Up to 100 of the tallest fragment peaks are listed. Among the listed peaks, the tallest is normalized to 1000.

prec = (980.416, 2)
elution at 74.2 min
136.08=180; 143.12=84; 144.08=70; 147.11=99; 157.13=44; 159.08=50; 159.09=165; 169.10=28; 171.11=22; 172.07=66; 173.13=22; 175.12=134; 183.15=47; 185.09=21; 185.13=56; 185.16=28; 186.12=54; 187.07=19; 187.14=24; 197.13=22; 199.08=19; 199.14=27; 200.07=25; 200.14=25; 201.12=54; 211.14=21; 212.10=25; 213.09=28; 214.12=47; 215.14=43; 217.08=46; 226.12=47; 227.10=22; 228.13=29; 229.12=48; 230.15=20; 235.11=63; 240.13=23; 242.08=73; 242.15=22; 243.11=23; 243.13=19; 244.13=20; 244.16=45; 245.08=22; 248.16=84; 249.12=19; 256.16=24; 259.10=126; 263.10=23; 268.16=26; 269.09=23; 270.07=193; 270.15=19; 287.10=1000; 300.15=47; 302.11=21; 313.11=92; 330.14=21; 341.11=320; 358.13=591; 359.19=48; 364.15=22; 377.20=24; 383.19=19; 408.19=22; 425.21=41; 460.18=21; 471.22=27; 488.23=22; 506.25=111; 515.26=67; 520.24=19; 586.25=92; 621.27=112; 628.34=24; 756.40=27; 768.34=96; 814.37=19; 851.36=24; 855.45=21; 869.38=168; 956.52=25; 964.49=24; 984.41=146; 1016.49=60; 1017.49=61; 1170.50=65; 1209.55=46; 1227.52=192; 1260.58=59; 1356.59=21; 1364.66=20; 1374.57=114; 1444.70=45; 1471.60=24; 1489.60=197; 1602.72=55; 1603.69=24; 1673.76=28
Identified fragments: 147.11 y1+ +K, 248.16 y2+ +T, 377.20 y3+ +E, 506.25 y4+ +E, 621.27 y5+ +D, 768.34 y6+ +F, 869.38 y7+ +T, 984.41 y8+ +D, 1170.50 y9+ +W, 1227.52 y10+ +G, 1374.57 y11+ +F, 1489.60 y12+ +D, 1602.72 y13+ +I, 1673.76 y14+ +A, 172.07 b1+ +[+57.0215]-N, 287.10 b2+ +D, 358.13 b3+ +A, 471.22 b4+ +I, 586.25 b5+ +D, 230.15 y2-H2O+, 359.19 y3-H2O+, 488.23 y4-H2O+, 851.36 y7-H2O+, 1356.59 y11-H2O+, 1471.60 y12-H2O+, 269.09 b2-H2O+, 270.07 b2-NH3+, 341.11 b3-NH3+, 144.08 a1+, 259.10 a2+, 330.14 a3+, 157.13 internal-AI-CO, 159.08 internal-DA-CO, 185.13 internal-AI, 187.07 internal-DA, 201.12 internal-ID-CO, 217.08 internal-DT, 229.12 internal-ID, 235.11 internal-DF-CO, 245.08 internal-DE, 249.12 internal-TF, 263.10 internal-DF, 300.15 internal-DAI, 302.11 internal-WD, 364.15 internal-DTF, 460.18 internal-GWDT, 159.09 imm. W
Match: [+57.0215]-NDAIDFGWDTFDEETK
Chance of being right: 0.85
Chemical formula: C86H118N20O33
Calculated monoisotopic mass: 1958.8170 Da
Bond coverage: 15 of 15
Protein's organism: Phaeodactylum tricornutum
Order taken from the database: none

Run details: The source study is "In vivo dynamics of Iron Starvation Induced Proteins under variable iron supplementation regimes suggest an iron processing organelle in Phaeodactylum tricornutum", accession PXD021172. Taxon: Phaeodactylum tricornutum. The sample: material: cells. The digesting enzyme was trypsin. Instrument of acquisition: Q Exactive Plus.